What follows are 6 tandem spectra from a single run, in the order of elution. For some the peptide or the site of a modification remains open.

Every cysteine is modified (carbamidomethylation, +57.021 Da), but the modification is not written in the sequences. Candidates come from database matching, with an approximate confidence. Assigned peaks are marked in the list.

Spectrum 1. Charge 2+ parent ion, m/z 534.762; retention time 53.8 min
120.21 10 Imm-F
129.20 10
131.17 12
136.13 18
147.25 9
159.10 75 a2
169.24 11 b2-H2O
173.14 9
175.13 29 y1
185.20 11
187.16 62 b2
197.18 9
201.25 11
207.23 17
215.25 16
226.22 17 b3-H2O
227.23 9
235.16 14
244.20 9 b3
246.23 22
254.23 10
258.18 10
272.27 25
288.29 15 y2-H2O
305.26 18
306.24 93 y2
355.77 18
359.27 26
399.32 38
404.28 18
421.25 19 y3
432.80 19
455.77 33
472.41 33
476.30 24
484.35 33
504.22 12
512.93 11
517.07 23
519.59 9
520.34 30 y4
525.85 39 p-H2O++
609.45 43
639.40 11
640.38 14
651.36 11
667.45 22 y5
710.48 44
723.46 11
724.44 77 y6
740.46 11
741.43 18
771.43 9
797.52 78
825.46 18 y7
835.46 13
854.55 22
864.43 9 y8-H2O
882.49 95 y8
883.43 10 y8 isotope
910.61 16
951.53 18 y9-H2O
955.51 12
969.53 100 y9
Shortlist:
1. VSGTGFVN(deam)MR [0.99]
Share of listed intensity explained: 47%
Precursor neutral mass: 1067.509 Da
Order taken from the database: none

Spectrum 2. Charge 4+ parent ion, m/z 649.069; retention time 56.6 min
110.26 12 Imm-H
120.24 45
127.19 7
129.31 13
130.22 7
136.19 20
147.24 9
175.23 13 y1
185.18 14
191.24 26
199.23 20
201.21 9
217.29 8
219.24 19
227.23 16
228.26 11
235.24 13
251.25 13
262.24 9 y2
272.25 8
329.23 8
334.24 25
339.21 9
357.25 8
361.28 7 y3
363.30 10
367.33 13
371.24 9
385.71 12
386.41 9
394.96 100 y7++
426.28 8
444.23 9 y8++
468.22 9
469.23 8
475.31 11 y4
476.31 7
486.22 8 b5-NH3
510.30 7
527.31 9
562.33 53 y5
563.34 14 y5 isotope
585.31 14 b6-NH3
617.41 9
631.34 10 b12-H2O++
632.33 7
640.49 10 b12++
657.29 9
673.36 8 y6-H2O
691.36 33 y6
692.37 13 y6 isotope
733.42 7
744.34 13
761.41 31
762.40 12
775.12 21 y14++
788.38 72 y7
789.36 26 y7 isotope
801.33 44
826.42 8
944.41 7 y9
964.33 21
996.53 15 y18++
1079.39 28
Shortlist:
1. NN(deam)GSEVQSLDPHKIEGVPESNVSR [0.95]
Share of listed intensity explained: 44%
Precursor neutral mass: 2592.247 Da
Order taken from the database: N1-V6, Q7-D10, P11-H12, K13-E15

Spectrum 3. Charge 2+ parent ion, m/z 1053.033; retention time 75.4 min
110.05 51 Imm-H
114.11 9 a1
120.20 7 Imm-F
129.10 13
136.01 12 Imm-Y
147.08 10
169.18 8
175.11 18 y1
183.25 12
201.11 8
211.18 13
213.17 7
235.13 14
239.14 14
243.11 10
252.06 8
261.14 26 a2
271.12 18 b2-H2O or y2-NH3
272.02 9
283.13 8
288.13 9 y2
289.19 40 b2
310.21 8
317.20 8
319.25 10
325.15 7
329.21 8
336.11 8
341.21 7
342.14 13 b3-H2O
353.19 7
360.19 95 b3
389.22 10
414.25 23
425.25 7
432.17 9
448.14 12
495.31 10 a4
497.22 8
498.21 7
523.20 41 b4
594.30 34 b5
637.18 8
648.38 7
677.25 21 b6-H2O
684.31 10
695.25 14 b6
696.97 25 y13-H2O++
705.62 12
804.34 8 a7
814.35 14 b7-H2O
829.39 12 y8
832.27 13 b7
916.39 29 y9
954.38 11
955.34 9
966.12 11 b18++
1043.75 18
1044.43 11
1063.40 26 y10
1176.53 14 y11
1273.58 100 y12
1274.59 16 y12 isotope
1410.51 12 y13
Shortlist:
1. (ac)-VFAYATHPIFSGNAANNLR [0.90]
Share of listed intensity explained: 66%
Precursor neutral mass: 2104.051 Da
Order taken from the database: V1-F2, G12-N17

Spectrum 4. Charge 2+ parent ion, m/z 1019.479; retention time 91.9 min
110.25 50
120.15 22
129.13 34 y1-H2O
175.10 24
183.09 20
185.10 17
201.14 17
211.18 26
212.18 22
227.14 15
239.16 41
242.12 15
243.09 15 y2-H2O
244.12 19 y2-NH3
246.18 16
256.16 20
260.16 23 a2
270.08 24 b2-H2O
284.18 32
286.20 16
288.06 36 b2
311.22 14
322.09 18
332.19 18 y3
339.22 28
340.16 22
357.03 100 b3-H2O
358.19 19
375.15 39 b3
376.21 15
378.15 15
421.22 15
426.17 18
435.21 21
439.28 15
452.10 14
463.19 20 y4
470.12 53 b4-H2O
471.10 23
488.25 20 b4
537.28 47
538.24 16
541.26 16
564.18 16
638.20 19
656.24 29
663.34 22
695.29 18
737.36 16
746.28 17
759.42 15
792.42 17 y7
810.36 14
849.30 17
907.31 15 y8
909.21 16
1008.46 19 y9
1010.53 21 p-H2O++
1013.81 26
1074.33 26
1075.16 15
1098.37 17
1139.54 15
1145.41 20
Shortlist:
1. (+26)-NM(ox)SIVENTVTDTVEMANK [0.40]
Precursor neutral mass: 2036.943 Da

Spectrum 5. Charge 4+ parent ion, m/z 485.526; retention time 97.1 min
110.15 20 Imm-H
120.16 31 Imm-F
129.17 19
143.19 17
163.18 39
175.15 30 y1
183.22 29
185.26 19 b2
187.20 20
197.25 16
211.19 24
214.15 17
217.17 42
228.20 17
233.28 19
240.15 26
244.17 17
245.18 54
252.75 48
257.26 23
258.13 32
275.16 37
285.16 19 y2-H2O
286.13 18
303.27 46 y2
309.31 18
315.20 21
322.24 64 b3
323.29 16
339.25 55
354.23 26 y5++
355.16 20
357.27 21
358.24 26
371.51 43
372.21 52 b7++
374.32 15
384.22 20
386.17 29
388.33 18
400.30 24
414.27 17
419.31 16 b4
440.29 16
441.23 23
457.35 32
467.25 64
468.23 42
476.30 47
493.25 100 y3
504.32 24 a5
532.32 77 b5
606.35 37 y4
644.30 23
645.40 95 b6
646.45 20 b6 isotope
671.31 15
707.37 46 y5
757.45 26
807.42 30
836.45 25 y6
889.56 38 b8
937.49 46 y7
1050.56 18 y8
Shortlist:
1. LAHPIIPFITETIW(kyn)QR [0.90]
Share of listed intensity explained: 42%
Precursor neutral mass: 1938.075 Da
Order taken from the database: L1-A2

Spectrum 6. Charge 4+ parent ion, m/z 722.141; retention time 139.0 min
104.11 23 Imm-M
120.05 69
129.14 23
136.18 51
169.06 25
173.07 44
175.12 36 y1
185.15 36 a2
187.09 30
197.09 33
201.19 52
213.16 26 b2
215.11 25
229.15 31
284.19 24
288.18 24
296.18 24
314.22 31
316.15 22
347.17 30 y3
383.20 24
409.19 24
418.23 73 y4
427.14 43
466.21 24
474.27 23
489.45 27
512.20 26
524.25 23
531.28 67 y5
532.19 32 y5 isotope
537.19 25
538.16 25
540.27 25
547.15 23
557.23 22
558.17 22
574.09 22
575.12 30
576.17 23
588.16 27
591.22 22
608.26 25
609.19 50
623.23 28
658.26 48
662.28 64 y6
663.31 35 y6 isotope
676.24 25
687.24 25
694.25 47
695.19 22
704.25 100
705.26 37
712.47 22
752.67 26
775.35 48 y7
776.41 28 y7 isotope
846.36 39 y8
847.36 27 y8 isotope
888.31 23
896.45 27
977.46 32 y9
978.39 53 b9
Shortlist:
1. IVLM(ox)HTPAVLTETVADTVMALMLATAR via the M+1 peak [0.85]
2. IVLMHTPAVLTETVADTVM(ox)ALMLATAR via the M+1 peak [0.05]
The doubt is over which residue is modified.
Share of listed intensity explained: 30%
Precursor neutral mass: 2884.535 Da (M+1 peak)
Order taken from the database: I1-V2, L3-V9, L10-V18, T25-A26

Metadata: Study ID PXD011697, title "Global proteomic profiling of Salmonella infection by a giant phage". Organism(s): Salmonella phage SPN3US. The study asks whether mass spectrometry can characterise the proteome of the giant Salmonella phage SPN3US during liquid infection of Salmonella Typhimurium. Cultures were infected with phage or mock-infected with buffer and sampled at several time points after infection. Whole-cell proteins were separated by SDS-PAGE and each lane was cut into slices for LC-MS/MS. Experimental condition: material: cells; medium: M9CA medium with glucose. Digestion: trypsin. Mass spectrometer: Orbitrap Fusion Lumos. Low-resolution MS/MS; allow 0.5 m/z on fragment masses.